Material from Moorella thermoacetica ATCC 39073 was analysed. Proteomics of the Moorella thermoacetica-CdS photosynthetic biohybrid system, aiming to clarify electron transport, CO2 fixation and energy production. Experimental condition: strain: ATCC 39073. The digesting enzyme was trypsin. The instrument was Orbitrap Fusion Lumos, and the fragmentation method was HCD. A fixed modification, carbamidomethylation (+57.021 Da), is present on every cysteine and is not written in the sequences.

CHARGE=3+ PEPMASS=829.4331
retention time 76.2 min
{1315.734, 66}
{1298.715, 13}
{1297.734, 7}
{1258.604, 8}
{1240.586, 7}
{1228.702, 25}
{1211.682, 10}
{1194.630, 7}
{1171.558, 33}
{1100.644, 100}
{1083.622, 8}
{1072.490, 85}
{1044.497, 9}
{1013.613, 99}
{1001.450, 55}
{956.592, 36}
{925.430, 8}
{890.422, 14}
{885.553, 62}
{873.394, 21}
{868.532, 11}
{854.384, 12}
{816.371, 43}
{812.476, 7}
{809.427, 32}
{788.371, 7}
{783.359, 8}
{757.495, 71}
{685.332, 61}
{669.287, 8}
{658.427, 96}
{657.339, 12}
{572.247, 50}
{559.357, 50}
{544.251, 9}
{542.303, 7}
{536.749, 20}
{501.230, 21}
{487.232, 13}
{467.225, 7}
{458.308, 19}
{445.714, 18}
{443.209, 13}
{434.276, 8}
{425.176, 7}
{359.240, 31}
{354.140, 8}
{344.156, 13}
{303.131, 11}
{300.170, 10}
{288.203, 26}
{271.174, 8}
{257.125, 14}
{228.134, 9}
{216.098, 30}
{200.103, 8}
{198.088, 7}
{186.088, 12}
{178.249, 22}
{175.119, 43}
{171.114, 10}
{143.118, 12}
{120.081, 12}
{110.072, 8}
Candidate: FASHEIMGQAVSQSGAQVVTVALR
ID confidence: 0.50
Lower-ranked matches: FASHELMGQAVSQSGAQVVTVALR, probability 0.50
Observed mass: 2485.277 Da
Marked peaks for the leading candidate:
H immonium 110.072
F immonium 120.081
AV-28 internal 143.118
AV internal 171.114
y1 175.119
GQ internal 186.088
SQ-18 internal 198.088
QA internal 200.103
SQ internal 216.098
QV internal 228.134
GQA internal 257.125
y2-17 271.174
y2 288.203
SQS internal 303.131
QSGA internal 344.156
SHE internal 354.140
y3 359.240
ASHE internal 425.176
y8-18^2 434.276
b4 443.209
y4 458.308
SHEI internal 467.225
b9^2 501.230
b10^2 536.749
a5 544.251
y5 559.357
b5 572.247
a6 657.339
y6 658.427
b6 685.332
y7 757.495
b7 816.371
y8-17 868.532
b8 873.394
y8 885.553
y9 956.592
b9 1001.450
y10 1013.613
a10 1044.497
b10 1072.490
y11-17 1083.622
y11 1100.644
b11 1171.558
y12-17 1211.682
y12 1228.702
b12-18 1240.586
y13-18 1297.734
y13-17 1298.715
y13 1315.734